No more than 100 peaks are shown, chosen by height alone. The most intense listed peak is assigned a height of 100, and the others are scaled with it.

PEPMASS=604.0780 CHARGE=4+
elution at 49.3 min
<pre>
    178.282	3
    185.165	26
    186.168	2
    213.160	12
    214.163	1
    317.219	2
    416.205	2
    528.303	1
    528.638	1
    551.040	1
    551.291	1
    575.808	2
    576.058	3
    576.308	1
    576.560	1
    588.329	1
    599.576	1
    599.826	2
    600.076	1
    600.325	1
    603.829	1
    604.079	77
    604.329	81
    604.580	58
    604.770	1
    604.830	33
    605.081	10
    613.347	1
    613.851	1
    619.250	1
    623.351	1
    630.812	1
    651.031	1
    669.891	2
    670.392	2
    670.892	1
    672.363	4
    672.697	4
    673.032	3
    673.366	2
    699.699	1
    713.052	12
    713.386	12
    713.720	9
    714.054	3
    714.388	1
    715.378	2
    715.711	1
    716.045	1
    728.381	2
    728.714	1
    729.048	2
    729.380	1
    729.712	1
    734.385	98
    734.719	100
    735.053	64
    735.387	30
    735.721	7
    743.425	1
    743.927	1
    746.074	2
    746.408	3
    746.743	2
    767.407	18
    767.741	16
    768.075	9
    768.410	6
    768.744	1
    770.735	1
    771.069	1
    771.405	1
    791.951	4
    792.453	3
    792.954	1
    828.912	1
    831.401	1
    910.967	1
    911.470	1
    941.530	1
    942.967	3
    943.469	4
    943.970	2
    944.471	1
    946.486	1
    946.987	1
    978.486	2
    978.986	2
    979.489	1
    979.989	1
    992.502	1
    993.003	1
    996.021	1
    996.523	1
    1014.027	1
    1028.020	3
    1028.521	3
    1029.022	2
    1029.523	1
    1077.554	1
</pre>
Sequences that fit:
* LVGEM[Oxidation]REPFLQRPLGELDAVK 90%
Modified residues: oxidation on M5; Chemical formula: C107H177N29O32S; Calculated monoisotopic mass: 2412.2835 Da; Matched intensity: 86%; Cleavages seen: 11 of 20; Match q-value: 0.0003; Taxon: Bacillus subtilis; Stretches of unproven order: R6-E7, Q11-R12, P13-D18, A19-K21
Matched peaks:
734.719  y(19)+++ isotope
734.385  y(19)+++
604.329  precursor++++ isotope
604.079  precursor++++
735.053  y(19)+++ 2nd isotope
604.580  precursor++++ 2nd isotope
604.830  precursor++++ 3rd isotope
735.387  y(19)+++ 3rd isotope
185.165  a(2)
767.407  y(20)+++
767.741  y(20)+++ isotope
213.160  b(2)
768.075  y(20)+++ 2nd isotope
768.410  y(20)+++ 3rd isotope
791.951  y(14)++
672.363  y(17)+++
672.697  y(17)+++ isotope
792.453  y(14)++ isotope
576.058  y(20)++++ isotope
673.032  y(17)+++ 2nd isotope
669.891  y(12)++
599.826  precursor-NH3++++
186.168  a(2) isotope
575.808  y(20)++++
715.378  y(18)+++
317.219  y(3)
670.392  y(12)++ isotope
416.205  b(7)++
673.366  y(17)+++ 3rd isotope
728.381  b(12)-NH3++
715.711  y(18)+++ isotope
600.076  precursor-NH3++++ isotope
716.045  y(18)+++ 2nd isotope
528.638  y(14)+++ isotope
551.040  y(19)++++
600.325  precursor-NH3++++ 2nd isotope
528.303  y(14)+++
743.425  y(13)++
623.351  y(16)+++
941.530  y(9)
576.560  y(20)++++ 3rd isotope
214.163  b(2) isotope
792.954  y(14)++ 2nd isotope
551.291  y(19)++++ isotope
831.401  b(7)
699.699  b(18)+++
613.347  y(11)++
599.576  precursor-H2O++++
743.927  y(13)++ isotope
670.892  y(12)++ 2nd isotope
576.308  y(20)++++ 2nd isotope
613.851  y(11)++ isotope

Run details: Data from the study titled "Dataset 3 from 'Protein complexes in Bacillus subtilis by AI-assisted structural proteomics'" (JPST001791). The sample is from Bacillus subtilis subsp. subtilis str. 168. Sample conditions: strain: 168; material: cells, soluble proteome; treatment: in-cell crosslinking with DSSO; extract: crosslinked peptides enriched by cation exchange and size exclusion chromatography. Peptides were produced with trypsin as the protease. Instrument: Orbitrap Fusion Lumos.